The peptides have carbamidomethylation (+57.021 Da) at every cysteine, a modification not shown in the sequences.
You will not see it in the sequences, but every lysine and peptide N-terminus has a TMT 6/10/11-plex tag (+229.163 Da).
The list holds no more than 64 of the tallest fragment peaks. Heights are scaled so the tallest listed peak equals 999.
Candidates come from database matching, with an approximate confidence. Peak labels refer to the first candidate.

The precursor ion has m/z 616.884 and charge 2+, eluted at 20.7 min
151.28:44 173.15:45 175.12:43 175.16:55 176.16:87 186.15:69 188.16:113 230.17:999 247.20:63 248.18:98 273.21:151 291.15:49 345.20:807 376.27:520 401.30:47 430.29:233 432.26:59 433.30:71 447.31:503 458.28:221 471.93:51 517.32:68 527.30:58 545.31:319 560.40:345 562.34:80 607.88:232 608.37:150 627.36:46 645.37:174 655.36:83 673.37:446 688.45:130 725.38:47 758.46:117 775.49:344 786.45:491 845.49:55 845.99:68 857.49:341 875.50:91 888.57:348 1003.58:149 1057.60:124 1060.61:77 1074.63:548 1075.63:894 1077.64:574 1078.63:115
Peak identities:
* 376.27 = y1
* 447.31 = y2
* 560.40 = y3
* 688.45 = y4
* 775.49 = y5
* 888.57 = y6
* 345.20 = b1
* 458.28 = b2
* 545.31 = b3
* 673.37 = b4
* 786.45 = b5
* 857.49 = b6
* 758.46 = y5-NH3
* 527.30 = b3-H2O
* 655.36 = b4-H2O
* 430.29 = a2
* 517.32 = a3
* 645.37 = a4
* 607.88 = precursor-H2O^2+
* 608.37 = precursor-NH3^2+
* 230.17 = intact tag
Proposed sequence: DLSQLAK (99%)
PTMs: only the fixed ones; Molecular formula: C49[13C]8H99N11[15N]2O16; Share of listed intensity explained: 64%; Bond coverage: 6 of 6; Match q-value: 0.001

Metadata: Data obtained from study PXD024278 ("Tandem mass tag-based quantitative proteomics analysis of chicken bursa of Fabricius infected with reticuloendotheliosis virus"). The analysed material came from Gallus gallus. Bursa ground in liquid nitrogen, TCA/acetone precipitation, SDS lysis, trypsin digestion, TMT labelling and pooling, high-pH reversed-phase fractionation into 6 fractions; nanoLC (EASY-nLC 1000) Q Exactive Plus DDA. Conditions of this sample: strain: specific-pathogen-free chicken; material: bursa of Fabricius; fraction: 5. Peptides were produced with trypsin as the protease. The spectra come from Q Exactive Plus, and fragmentation was by HCD.